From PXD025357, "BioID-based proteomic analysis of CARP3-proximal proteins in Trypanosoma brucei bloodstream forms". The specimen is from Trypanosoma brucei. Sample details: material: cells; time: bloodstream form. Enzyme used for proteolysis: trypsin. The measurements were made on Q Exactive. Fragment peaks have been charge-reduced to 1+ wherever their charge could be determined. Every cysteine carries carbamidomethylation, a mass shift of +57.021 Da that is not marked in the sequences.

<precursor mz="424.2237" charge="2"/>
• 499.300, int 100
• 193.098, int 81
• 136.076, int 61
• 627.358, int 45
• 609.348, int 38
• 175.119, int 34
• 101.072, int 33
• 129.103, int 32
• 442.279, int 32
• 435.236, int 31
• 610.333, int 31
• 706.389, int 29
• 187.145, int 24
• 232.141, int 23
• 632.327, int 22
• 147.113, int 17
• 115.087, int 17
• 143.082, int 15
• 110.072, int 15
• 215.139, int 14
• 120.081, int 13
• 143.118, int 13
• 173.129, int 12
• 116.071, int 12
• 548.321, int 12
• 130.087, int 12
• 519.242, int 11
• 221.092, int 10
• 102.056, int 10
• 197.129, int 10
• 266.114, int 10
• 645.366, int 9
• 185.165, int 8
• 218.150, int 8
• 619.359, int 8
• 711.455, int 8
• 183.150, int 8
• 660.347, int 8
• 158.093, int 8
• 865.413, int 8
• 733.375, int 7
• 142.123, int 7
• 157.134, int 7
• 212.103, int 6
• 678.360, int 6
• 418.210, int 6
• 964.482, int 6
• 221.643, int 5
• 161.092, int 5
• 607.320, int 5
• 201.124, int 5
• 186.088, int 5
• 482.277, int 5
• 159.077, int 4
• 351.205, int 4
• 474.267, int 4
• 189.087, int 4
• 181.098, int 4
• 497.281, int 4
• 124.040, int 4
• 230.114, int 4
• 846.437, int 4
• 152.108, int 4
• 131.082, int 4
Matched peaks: y1 +R = 175.119, y2 +G = 232.141, y4 +PL = 442.279, y4^2 = 221.643, y5 +G = 499.300, y6 +Q = 627.358, b2 +GY = 221.092, y1-NH3 = 158.093, y5-NH3 = 482.277, y6-NH3 = 610.333, a2 = 193.098, int(QG) = 186.088, imm. Q = 101.072, imm. Y = 136.076
Top hit: GYQGPLGR
Probability correct: 98%
Modified residues: none
Monoisotopic mass: 846.4348 Da
Error: -2.3 ppm
Bonds covered: 5 of 7
Precursor neutral mass: 846.433 Da
Residues whose order the peaks leave open: G1-Y2, P5-L6